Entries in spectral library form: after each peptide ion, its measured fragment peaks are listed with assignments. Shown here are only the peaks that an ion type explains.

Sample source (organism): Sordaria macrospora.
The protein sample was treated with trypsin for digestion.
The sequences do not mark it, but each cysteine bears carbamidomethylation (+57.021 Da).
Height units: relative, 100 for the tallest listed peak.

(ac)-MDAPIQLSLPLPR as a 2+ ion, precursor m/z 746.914
146.063 <6.4> a1
174.058 <23.3> b1
175.119 <3.5> y1
183.149 <31.3> int(PI-CO)
211.145 <12.7> int(PI)
242.149 <6.0> int(IQ)
272.172 <18.8> y2
289.085 <56.9> b2
332.128 <6.4> a3
339.203 <54.6> int(PIQ)
360.122 <31.2> b3
452.286 <4.5> int(PIQL)
457.175 <8.4> b4
482.308 <58.2> y4
570.264 <4.3> b5
595.390 <21.8> y5
682.425 <57.9> y6
795.507 <51.9> y7
906.537 <7.6> y8-NH3
923.569 <72.1> y8
1036.644 <12.9> y9
1133.701 <100.0> y10
How sure: 99%